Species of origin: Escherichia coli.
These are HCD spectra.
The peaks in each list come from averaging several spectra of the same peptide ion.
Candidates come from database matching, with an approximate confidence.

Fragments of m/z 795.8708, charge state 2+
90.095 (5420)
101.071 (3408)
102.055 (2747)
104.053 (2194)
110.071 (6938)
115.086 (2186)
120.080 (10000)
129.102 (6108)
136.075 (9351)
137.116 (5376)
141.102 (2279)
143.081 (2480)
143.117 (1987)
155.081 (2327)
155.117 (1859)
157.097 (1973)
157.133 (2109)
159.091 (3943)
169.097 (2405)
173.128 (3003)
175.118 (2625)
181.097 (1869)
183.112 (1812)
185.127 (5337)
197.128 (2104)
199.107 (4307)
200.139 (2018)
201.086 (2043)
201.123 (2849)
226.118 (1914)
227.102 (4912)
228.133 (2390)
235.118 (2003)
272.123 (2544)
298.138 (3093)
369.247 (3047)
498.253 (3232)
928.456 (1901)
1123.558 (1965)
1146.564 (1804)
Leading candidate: MSPEAFEESVDAIR(+10)
Conf.: 90%
Competing matches: none
PTMs: a heavy SILAC label on R14; Bonds covered: 4 of 13; Species: Escherichia coli; Order taken from the database: M1-E4, A5-F6, E7-D11, A12-I13
Identified fragments: F immonium at 120.08, y1 at 185.13, y3 at 369.25, E immonium at 102.06, M immonium at 104.05, y8 at 928.46, y10 at 1146.56